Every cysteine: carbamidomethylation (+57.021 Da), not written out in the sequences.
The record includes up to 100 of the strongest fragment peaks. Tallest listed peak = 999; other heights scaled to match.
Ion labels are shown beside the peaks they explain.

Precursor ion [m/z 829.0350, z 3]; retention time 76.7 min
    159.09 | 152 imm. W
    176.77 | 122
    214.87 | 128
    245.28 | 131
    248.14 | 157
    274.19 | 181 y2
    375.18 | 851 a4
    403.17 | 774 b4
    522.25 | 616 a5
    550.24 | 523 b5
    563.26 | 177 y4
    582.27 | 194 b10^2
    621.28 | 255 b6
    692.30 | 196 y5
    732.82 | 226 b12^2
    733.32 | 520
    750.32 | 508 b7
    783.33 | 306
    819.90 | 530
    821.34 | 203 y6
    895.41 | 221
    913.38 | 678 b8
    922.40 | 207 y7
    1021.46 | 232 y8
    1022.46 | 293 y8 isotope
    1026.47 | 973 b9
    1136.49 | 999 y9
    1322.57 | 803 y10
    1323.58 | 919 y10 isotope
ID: [-17.0265]-QGPHFAEYLHWDVTEECEVR [very high, 99%]
Monoisotopic mass: 2484.0805 Da | Precursor error: +1.1 ppm | Share of listed intensity explained: 82% | Protein match: Myomesin 2 (Myom2, Q14BI5) | Organism: Mus musculus | Measured neutral mass: 2484.083 Da | Residues the ladder does not order: Q1-H4, C17-E18, V19-R20

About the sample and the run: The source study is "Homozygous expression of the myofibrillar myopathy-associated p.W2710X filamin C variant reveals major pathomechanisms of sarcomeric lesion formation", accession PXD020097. Derived from Mus musculus. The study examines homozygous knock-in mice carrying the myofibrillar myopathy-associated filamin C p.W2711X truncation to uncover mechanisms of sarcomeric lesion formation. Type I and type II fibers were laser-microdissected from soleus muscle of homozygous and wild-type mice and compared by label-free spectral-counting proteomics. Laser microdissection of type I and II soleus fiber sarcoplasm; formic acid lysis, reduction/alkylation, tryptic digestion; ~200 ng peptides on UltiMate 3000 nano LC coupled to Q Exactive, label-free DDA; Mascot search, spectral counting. The proteins were cleaved with trypsin. The measurements were made on Q Exactive.